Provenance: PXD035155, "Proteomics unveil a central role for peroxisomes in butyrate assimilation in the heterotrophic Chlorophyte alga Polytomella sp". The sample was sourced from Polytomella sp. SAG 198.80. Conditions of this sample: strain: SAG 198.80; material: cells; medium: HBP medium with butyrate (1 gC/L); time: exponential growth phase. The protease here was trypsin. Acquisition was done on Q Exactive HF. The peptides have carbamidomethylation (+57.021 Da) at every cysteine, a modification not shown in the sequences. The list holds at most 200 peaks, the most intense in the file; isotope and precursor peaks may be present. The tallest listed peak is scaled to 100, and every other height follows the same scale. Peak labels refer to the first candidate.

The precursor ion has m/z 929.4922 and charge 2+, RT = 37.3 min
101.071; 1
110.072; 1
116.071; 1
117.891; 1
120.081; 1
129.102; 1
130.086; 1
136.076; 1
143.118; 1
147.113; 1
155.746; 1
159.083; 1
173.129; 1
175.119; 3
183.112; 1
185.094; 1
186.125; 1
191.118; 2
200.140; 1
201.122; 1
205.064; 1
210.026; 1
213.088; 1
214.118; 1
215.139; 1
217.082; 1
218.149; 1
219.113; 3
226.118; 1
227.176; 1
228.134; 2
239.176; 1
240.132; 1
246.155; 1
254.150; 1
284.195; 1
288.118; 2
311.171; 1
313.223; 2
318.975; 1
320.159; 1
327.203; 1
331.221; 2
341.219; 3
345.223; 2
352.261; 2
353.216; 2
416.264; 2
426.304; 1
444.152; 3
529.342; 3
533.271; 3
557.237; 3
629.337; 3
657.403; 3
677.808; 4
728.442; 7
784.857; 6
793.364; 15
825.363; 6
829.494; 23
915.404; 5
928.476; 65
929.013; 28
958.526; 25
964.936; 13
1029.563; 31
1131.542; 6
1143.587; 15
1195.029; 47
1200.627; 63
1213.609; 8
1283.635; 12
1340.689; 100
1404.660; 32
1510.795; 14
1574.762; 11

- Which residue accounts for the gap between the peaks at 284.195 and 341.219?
  Peak-to-peak difference 57.024; matches glycine (G), residue mass 57.021.

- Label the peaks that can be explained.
  y1 175.119; y2 246.155; y3 345.223; y4 416.264; y5 529.342; y6 657.403; y7 728.442; y8 829.494; y9 958.526; y10 1029.563; y12 1200.627; b3 284.195; b4 341.219; y14-CH4SO 1340.689; y16-CH4SO 1510.795; a2 143.118; a4 313.223; int(GLG) 228.134; imm. Q 101.071

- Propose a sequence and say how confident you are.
  GLLGLGM(+15.99)GNAETAQLAVAR
Estimated confidence: 0.99

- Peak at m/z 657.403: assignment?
  It is y6 at m/z 657.403: the last 6 residues (QLAVAR), charge 1+.

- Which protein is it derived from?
  S5 DRBM domain-containing protein (PPAR00522_LOCUS2145, A0A7S0YAF8, Polytomella parva), residues 213 to 231.

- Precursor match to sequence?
  Computed m/z 929.4962, giving -4.3 ppm error.

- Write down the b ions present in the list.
  b3 and b4.